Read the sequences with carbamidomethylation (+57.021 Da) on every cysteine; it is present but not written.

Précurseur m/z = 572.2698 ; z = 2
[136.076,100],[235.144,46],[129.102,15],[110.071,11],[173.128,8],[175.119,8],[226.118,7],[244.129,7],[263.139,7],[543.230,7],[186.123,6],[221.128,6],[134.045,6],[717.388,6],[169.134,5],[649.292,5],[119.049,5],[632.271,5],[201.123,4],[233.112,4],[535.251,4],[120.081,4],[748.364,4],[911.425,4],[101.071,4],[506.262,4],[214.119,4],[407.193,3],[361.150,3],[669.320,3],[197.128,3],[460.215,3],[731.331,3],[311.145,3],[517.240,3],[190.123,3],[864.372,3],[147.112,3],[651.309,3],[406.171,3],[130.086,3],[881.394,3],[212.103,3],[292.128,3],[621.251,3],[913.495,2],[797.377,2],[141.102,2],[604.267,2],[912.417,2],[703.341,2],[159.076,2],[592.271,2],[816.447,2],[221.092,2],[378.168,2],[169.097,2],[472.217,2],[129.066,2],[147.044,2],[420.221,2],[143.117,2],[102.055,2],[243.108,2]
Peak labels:
134.045 y1+
233.112 y2+
881.394 y8+
263.139 b2+
378.168 b3+
506.262 b4+
669.320 b5+
797.377 b7+
911.425 b8+
621.251 y6-NH3+
748.364 y7-H2O+
864.372 y8-NH3+
651.309 b5-H2O+
235.144 a2+
101.071 GA-CO internal
129.066 GA internal
186.123 NV-CO internal
214.119 NV internal
221.092 YG internal
243.108 GAN internal
244.129 DK internal
292.128 YGA internal
406.171 YGAN internal
407.193 DKY internal
420.221 KYGA internal
136.076 Imm-Y
Call: YVDKYGANVD
Reliability: 99%
Mods: none; Chemical formula: C51H74N12O18; Calculated mass: 1142.5244 Da; Intensity explained: 59%; Backbone bonds with an ion: 7 of 9; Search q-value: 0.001; Precursor neutral mass: 1142.525 Da; Cleavage: one end was not made by the enzyme; Order taken from the database: Y1-V2, G6-A7

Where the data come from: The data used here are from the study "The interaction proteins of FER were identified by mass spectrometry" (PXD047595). The analysed material came from Arabidopsis thaliana. Sample conditions: genotype: FER-GFP transgenic; treatment: FER-GFP pull-down. The protease here was trypsin. How were the spectra acquired? On Q Exactive Plus, using HCD.